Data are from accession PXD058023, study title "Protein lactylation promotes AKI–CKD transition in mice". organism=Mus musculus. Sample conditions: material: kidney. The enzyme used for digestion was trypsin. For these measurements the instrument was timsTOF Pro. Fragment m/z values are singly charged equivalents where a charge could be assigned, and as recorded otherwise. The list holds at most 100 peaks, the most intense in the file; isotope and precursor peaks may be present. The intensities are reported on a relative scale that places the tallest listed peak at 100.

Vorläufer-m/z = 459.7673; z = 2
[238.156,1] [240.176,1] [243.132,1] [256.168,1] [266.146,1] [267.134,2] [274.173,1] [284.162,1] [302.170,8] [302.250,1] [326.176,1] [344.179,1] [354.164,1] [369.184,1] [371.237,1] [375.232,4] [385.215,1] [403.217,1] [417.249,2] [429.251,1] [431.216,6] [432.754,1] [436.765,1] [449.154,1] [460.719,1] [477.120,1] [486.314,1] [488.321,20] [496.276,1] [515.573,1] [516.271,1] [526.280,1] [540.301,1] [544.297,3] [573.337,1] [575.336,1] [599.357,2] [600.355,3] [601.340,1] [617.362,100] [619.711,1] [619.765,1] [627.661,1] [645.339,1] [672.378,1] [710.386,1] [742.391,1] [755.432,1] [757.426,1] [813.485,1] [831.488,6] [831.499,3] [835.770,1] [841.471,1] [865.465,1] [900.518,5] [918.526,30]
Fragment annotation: y3+ = 375.232 | y4+ = 488.321 | y5+ = 617.362 | y6+ = 831.499 | b2+ = 302.170 | b3+ = 431.216 | b4+ = 544.297 | b5+ = 645.339 | y5-H2O+ = 599.357 | y6-H2O+ = 813.485 | b2-H2O+ = 284.162 | b4-H2O+ = 526.280 | a2+ = 274.173 | a3+ = 403.217 | precursor+ = 918.526 | int EI = 243.132 | int K[hydroxyisobutyryl]E = 344.179
Proposed peptides:
1. SK[hydroxyisobutyryl]EITVR: 0.90
Mass error: +2.0 ppm
Share of listed intensity explained: 81%
Bonds covered: 5 of 6
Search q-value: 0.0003
Stretches of unproven order: V6-R7